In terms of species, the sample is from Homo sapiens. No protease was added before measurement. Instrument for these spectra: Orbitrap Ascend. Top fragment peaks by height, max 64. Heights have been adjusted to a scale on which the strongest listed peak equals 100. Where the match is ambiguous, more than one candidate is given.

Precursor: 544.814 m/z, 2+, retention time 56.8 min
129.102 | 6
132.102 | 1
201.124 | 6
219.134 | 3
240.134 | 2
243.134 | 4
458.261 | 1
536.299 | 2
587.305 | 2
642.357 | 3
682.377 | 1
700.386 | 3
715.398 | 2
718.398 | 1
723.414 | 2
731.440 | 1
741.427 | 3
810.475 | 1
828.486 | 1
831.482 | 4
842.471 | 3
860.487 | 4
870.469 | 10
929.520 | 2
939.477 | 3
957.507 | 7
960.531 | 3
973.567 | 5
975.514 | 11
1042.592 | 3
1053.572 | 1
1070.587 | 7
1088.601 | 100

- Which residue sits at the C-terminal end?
  That is leucine or isoleucine (L/I).

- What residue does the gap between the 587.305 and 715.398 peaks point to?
  Gap: 128.093 | Match: lysine (K) | Residue mass: 128.095

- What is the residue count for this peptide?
  Number of residues: 9.

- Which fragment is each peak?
  132.102 [y1 +L]; 718.398 [y6]; 831.482 [y7 +L]; 960.531 [y8 +E]; 458.261 [b4]; 587.305 [b5 +E]; 715.398 [b6 +K]; 828.486 [b7 +L]; 243.134 [y2-H2O]; 700.386 [y6-H2O]; 240.134 [b2-H2O]; 810.475 [b7-H2O]; 536.299 [precursor-NH3++]

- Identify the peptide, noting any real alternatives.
  KELSEKLEL
Confidence: 0.99
Probable second peptide in the scan: DLERKVESL [z=2] - 219.134 [y2]; 642.357 [b5]; 731.440 [y6]; 741.427 [b6]; 860.487 [y7]; 870.469 [b7]; 973.567 [y8]